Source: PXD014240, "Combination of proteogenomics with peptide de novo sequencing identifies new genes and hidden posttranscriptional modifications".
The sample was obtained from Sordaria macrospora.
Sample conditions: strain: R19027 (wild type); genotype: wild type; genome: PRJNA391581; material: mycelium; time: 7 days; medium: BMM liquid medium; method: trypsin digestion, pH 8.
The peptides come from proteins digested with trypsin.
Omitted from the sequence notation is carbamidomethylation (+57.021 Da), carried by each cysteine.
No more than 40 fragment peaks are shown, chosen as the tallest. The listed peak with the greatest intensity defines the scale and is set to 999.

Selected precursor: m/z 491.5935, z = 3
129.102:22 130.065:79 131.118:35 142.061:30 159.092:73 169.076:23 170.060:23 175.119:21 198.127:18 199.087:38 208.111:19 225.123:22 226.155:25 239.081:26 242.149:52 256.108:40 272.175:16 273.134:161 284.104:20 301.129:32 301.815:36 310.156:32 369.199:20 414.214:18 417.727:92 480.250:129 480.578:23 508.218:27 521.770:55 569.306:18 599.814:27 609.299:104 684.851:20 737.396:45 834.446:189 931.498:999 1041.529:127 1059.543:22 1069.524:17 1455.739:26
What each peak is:
175.119: y1
480.250: y4
609.299: y5
737.396: y6
369.199: y6++
834.446: y7
417.727: y7++
931.498: y8
301.129: b2
414.214: b3
521.770: y9-NH3++
284.104: b2-NH3
273.134: a2
226.155: PK internal
242.149: LQ internal
159.092: imm. W
Peptide call: NWLQPPKEGFTR, probability 0.99
Modifications: none; Formula: C68H101N19O18; Mass error: +1.0 ppm; Matched intensity: 73%; Bond coverage: 8 of 11